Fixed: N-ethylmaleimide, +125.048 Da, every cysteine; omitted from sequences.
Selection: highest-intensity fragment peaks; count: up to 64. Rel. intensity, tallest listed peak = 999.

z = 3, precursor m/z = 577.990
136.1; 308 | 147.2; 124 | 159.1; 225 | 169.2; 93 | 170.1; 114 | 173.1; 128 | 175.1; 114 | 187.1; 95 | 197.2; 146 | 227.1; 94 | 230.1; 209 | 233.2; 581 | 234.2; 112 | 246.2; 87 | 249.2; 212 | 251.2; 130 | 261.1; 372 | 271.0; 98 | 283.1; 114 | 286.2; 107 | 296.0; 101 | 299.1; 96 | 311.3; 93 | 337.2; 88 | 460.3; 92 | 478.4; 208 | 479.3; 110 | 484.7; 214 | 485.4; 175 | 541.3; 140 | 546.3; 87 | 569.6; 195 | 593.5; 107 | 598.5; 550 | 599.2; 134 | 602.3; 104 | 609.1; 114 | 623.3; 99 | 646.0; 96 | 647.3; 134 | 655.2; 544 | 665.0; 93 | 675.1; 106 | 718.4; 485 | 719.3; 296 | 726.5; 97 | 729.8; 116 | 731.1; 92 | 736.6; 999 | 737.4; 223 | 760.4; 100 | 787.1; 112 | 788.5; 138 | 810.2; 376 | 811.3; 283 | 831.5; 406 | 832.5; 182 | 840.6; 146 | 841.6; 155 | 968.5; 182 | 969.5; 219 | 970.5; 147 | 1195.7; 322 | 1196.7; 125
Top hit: IFYIGGLHIATNSGIR, probability 0.99
Chemical formula: C80H126N22O21 | Bonds covered: 12 of 15 | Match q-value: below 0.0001
Peak assignments: 175.1 = y1, 173.1 = y3²⁺, 546.3 = y5, 647.3 = y6, 718.4 = y7, 831.5 = y8, 968.5 = y9, 484.7 = y9²⁺, 541.3 = y10²⁺, 1195.7 = y12, 598.5 = y12²⁺, 655.2 = y13²⁺, 736.6 = y14²⁺, 810.2 = y15²⁺, 261.1 = b2, 233.2 = a2, 623.3 = a6, 136.1 = Imm-Y, 719.3 = y7 13C, 832.5 = y8 13C, 1196.7 = y12 13C

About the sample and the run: Organisms in this study: Homo sapiens and Mus musculus. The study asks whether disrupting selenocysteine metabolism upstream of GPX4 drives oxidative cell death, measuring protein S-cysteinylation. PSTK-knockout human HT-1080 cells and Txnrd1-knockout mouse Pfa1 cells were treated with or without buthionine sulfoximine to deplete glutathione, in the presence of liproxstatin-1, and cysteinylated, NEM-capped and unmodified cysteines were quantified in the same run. Sample details: extract: in-gel tryptic digest. Protease: trypsin. MS2 spectra: HCD, acquired on Orbitrap Fusion Lumos. Fragment m/z values are accurate only to about 0.5.